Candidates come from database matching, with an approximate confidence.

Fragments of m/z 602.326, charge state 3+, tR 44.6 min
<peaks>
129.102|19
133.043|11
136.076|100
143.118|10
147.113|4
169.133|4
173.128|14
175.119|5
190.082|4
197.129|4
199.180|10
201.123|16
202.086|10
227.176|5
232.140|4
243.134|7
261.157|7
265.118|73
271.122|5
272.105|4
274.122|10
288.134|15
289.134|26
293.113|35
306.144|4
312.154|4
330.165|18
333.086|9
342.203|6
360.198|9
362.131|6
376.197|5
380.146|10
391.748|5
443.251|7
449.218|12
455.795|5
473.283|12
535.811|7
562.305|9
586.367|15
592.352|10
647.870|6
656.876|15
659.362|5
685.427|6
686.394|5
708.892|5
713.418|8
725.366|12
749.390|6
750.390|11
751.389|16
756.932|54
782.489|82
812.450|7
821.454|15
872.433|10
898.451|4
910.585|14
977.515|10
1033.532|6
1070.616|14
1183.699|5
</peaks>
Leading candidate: YESLELC[Carbamidomethyl]KPVLLQGR
ID confidence: 0.99
Could also be: n/a
Chemical formula: C80H133N21O24S
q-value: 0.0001
Protein's organism: Psylliodes chrysocephalus
Labelled peaks: y1 at 175.119, y2 at 232.140, y3 at 360.198, y4 at 473.283, y5 at 586.367, y7 at 782.489, y7++ at 391.748, y8 at 910.585, y8++ at 455.795, y9 at 1070.616, y9++ at 535.811, y10 at 1183.699, y10++ at 592.352, y11++ at 656.876, y12++ at 713.418, y13++ at 756.932, y14++ at 821.454, b2 at 293.113, b3 at 380.146, y11-H2O++ at 647.870, y14-H2O++ at 812.450, b3-H2O at 362.131, a2 at 265.118, internal-PV-CO at 169.133, internal-SL-CO at 173.128, internal-PV at 197.129, internal-LL-CO at 199.180, internal-SL at 201.123, internal-LL at 227.176, internal-LE at 243.134, internal-LC[Carbamidomethyl] at 274.122, internal-C[Carbamidomethyl]K at 289.134, internal-ESL-H2O at 312.154, internal-ESL at 330.165, internal-SLEL at 443.251, Imm-C(cam) at 133.043, Imm-Y at 136.076
Likely also present: DGC[Carbamidomethyl]FYIGMGGK, charge 2, m/z 602.76; its peaks: y1 at 147.113, y3 at 261.157, b3 at 333.086, y5 at 449.218, y6 at 562.305, y7 at 725.366, y8 at 872.433

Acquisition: Sample source (organism): Psylliodes chrysocephalus. Sample details: material: whole body, adult females (pool of 4). The protease used was trypsin. Tandem mass spectra were obtained on Q Exactive by means of HCD fragmentation.